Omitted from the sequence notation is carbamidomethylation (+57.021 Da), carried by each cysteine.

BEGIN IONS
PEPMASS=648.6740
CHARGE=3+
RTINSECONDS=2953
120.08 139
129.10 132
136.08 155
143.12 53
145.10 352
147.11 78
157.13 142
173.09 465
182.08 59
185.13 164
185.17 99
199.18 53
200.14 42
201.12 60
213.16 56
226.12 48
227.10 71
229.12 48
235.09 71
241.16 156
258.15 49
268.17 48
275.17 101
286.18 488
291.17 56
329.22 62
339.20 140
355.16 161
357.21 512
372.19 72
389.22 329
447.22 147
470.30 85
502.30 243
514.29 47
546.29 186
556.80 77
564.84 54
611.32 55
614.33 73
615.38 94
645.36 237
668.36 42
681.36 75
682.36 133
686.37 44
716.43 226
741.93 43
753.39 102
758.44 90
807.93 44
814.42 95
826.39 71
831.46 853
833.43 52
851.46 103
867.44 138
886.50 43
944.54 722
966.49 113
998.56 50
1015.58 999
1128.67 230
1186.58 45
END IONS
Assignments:
- y1 +K, 147.11
- y3 +GA, 275.17
- y5 +GN[+0.9840], 447.22
- y6 +V, 546.29
- y7 +V, 645.36
- y8 +I, 758.44
- y9 +Q, 886.50
- y11^2+ +PE, 556.80
- b3 +ENK, 372.19
- b10, 1186.58
- y1-18, 129.10
- y2-18, 200.14
- y2-17, 201.12
- y3-17, 258.15
- b3-17, 355.16
- b7-18, 814.42
- immonium F, 120.08
Candidate sequences:
1. ENKIEFAPEQIVVGN[+0.9840]GAK - leaning, 80%

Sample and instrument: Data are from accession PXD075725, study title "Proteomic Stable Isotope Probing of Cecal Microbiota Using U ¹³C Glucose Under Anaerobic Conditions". Experimental condition: organism: mouse cecal microbiota; treatment: 100% U-13C glucose labelling; medium: deoxygenated M9 medium with 0.3 g/L sodium thioglycolate; setting: anaerobic incubation. Protease for the digest: trypsin. The mass spectrometer used was Orbitrap Fusion Lumos, with HCD as the fragmentation method.